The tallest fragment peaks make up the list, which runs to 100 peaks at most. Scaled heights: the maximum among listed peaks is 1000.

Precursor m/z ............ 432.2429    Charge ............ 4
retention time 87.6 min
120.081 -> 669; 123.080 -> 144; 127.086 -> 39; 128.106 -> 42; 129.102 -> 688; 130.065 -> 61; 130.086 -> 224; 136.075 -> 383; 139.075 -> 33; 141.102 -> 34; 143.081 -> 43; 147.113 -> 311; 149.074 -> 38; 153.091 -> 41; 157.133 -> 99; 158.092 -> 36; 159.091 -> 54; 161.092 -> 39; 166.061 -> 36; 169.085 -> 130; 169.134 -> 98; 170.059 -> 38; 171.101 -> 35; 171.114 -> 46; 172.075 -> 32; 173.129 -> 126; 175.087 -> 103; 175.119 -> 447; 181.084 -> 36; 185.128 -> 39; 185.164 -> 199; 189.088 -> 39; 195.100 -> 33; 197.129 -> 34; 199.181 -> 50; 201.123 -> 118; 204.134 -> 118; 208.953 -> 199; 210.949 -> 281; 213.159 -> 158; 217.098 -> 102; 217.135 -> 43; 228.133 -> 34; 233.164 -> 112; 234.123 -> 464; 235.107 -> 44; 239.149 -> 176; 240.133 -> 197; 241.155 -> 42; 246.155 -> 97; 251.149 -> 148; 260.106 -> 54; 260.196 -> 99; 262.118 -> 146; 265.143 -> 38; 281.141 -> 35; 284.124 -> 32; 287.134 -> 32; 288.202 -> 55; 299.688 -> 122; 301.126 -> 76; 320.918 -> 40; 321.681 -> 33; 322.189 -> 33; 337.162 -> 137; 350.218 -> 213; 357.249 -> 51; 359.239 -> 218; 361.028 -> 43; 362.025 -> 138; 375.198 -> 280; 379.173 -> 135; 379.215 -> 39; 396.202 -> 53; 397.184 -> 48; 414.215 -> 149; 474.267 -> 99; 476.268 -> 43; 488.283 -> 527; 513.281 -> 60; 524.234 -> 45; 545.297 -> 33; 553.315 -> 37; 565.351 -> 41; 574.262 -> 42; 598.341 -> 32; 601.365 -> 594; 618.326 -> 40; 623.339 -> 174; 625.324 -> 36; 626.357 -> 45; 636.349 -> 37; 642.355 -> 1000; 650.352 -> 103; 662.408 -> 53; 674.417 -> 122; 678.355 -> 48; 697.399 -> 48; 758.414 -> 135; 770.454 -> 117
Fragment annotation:
imm. Y: 136.075
y_1-NH3: 158.092
y_1: 175.119
a_2: 185.164
b_2: 213.159
y_2: 246.155
int(PAD): 284.124
y_6++: 321.681
b_3: 350.218
y_3: 359.239
int(LHY): 414.215
y_4: 474.267
b_4: 513.281
y_5: 545.297
b_11-NH3++: 618.326
y_6-NH3: 625.324
y_6: 642.355
b_6: 697.399
y_7: 770.454
Candidate: VLHYLAMQKPADLAR (0.99)
Mods: none
Share of listed intensity explained: 27%
Bonds covered: 11 of 14
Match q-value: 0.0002
Source protein: Rab3 GTPase-activating protein catalytic subunit (Rab3gap1, Q80UJ7)
Position in protein: 764-778
Organism: Mus musculus
Measured neutral mass: 1724.942 Da
Residues whose order the peaks leave open: V1-L2, L5-A6, M7-Q8

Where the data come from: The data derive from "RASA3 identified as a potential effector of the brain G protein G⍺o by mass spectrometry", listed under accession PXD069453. Species sampled: Mus musculus. Recorded for this sample: material: whole brain lysate immunoprecipitate; treatment: anti-Gαo IP, GTPγS; dose: 100 µM nucleotide; extract: gel plug in-gel tryptic digest. The digest was prepared with trypsin. The instrument used was Q Exactive Plus.